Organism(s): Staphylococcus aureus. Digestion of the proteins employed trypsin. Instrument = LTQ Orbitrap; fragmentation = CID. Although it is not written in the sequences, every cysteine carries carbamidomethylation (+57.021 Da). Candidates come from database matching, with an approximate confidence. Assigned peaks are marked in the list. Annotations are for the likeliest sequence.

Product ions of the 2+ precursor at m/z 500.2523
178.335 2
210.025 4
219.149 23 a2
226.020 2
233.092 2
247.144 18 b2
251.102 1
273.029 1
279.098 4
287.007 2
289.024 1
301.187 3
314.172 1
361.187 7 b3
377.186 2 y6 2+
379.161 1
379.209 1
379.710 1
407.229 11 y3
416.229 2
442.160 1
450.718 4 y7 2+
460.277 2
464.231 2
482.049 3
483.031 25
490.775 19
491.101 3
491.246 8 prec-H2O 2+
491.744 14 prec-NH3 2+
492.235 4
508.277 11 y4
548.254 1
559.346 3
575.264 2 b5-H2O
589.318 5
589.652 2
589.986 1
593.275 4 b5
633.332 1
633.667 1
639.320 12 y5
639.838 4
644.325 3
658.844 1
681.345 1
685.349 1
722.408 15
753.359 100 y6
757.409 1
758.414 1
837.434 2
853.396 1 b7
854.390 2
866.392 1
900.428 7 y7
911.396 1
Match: VFNMTPYK
Confidence: high
Elemental formula: C47H70N10O12S
Explained intensity: 62%
Bond coverage: 6 of 7
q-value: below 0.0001
From protein: Protein translocase subunit SecA 1 (secA1, Q99VM2)
Precursor neutral mass: 998.490 Da
Order not shown by the fragments: P6-Y7